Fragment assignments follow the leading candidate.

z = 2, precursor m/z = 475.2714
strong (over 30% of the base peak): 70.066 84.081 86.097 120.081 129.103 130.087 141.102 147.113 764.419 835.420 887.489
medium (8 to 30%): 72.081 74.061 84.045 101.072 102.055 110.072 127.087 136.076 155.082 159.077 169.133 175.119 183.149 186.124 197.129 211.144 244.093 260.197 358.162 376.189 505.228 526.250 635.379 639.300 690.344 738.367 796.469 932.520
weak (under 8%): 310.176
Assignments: 147.113: y1 +K, 260.197: y2 +I, 635.379: y5 +DLF, 764.419: y6 +E, 186.124: b1 +(+57.02)-K, 690.344: b5, 129.103: y1-18, 130.087: y1-17, 526.250: b4-17, 358.162: internal EDL, 376.189: internal DLF, 505.228: internal EDLF, 84.045: imm E-18, 84.081: imm K-17, 86.097: imm L/I, 102.055: imm E, 120.081: imm F
Sequences that fit:
1) (+57.02)-KEDLFIK	tentative
2) K(+57.02)EDLFIK	speculative
The site of the modification is ambiguous.
Species: Verticillium dahliae
Precursor neutral mass: 948.528 Da

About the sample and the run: Sample organism: Verticillium dahliae JR2. The sample: strain: JR2; material: mycelium; medium: simulated xylem medium; time: 2 days; extract: GFP pull-down eluate. Digestion enzyme: trypsin. The instrument used was Q Exactive HF. Fragments with a clear isotope pattern were recalculated as singly charged ions.